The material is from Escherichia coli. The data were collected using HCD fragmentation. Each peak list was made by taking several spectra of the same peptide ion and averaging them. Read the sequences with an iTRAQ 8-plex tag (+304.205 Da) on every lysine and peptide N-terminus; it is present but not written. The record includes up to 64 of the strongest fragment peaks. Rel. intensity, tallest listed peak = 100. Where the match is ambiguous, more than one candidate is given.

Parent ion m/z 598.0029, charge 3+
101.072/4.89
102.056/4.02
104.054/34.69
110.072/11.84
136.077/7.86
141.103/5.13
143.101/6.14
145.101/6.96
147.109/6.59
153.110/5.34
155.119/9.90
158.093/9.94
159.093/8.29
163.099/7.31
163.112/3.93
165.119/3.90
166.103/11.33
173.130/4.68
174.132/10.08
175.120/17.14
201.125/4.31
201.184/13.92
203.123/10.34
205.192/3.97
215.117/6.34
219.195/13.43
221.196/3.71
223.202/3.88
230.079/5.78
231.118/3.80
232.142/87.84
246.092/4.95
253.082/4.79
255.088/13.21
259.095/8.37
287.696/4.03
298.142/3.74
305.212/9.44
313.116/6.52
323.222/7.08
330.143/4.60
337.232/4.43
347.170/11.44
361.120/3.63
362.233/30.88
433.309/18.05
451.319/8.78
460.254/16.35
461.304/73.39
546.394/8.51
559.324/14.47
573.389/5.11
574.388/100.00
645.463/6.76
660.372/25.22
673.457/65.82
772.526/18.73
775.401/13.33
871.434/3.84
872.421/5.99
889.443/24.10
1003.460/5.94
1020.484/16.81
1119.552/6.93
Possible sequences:
  GVLVVMNDTVLDGR 99%
Modified residues: only the fixed ones
Formula: C70[13C]7H134N21[15N]O24S
From protein: L-asparaginase 2 (ansB, P00805)
Position in protein: 167-180
Stretches of unproven order: none
What each peak is: {"b3": 574.388, "y2": 232.142, "b2": 461.304, "b4": 673.457, "M immonium": 104.054, "b1": 362.233, "y6": 660.372, "y8": 889.443, "b5": 772.526, "a2": 433.309, "y1": 175.120, "y9": 1020.484, "y4": 460.254, "y5": 559.324, "y7": 775.401, "y3": 347.170, "internal VM-CO": 203.123, "y1-NH3": 158.093, "cleaved tag": 305.212, "a3": 546.394, "y10": 1119.552, "a4": 645.463, "y2-NH3": 215.117, "y8-NH3": 872.421, "y9-NH3": 1003.460, "internal ND": 230.079, "internal MN": 246.092, "internal TV-CO": 173.130, "y3-NH3": 330.143, "internal TV": 201.125, "y8-H2O": 871.434, "internal VM": 231.118, "internal MND": 361.120}